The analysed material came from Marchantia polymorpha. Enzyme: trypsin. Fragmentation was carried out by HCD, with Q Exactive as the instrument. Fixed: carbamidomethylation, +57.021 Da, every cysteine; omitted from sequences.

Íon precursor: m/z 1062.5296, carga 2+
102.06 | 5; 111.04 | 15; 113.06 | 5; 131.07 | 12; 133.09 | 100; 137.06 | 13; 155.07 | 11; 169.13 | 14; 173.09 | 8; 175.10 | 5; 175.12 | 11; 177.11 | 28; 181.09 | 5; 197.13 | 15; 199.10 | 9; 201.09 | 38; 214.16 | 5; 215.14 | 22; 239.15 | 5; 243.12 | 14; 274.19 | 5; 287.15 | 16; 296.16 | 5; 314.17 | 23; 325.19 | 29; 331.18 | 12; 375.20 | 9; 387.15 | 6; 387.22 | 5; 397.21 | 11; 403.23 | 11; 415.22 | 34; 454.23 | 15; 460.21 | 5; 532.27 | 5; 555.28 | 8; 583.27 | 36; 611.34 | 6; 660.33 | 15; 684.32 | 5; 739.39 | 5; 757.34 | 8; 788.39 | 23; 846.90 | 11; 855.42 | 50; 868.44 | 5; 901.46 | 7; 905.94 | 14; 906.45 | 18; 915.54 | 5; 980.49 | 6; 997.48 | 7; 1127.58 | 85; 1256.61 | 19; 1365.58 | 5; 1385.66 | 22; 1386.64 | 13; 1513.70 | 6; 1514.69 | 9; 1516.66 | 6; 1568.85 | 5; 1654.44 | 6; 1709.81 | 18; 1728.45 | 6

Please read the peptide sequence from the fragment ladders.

The uncharged mass of the precursor at m/z 1062.5296 (2+) is 2123.045 Da.

Start at 19.018 (water plus a proton) and follow the y series from the C-terminus:
y1 175.12: +156.10 = R
y2 274.19: +99.07 = V
y3 403.23: +129.04 = E
y4 532.27: +129.04 = E
y5 660.33: +128.06 = Q
y6 788.39: +128.06 = Q
y7 901.46: +113.07 = L/I
y? 1127.58: +226.12 = unidentified residues
y? 1256.61: +129.03 = E
y? 1385.66: +129.05 = E
y? 1513.70: +128.04 = Q
y? 1709.81: +196.11 = maybe P + V; order not shown
Taking the last y ion from MH+ leaves 414.24 = unidentified residues

Stepping through the b ions from the N-terminus, beginning from a proton (1.007):
b2 201.09: +200.08 = maybe A + E; order not shown
b3 314.17: +113.08 = L/I
b4 415.22: +101.05 = T
b6 611.34: +196.12 = maybe P + V; order not shown
b7 739.39: +128.05 = Q
b8 868.44: +129.05 = E
b9 997.48: +129.04 = E

These steps get as far as <200.08>LT<196.12>QEE<226.12>LQQEEVR, leaving the gaps open. Leu and Ile weigh the same, so both are written L.

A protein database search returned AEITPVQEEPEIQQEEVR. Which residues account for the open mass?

Gap 200.08 -> AE (200.080)
Gap 196.12 -> PV (196.121)
Gap 226.12 -> PE (226.095)
Whole peptide: calculated 2123.038 Da, measured 2123.045.

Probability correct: 0.99
Ion assignments: y1 (175.12), y2 (274.19), y3 (403.23), y4 (532.27), y5 (660.33), y6 (788.39), y7 (901.46), y9 (1127.58), y10 (1256.61), y11 (1385.66), y12 (1513.70), y14 (1709.81), y14²⁺ (855.42), y15²⁺ (905.94), b2 (201.09), b3 (314.17), b4 (415.22), b6 (611.34), b7 (739.39), b8 (868.44), b9 (997.48), y9-H2O²⁺ (555.28), y11-H2O²⁺ (684.32), y14-NH3²⁺ (846.90), b3-H2O (296.16), b4-H2O (397.21), a2 (173.09), internal-PV-CO (169.13), internal-PV (197.13), internal-IT (215.14), internal-PVQ (325.19), internal-QEE (387.15), internal-PVQE (454.23), internal-PVQEE (583.27), Imm-E (102.06), y15²⁺ iso1 (906.45)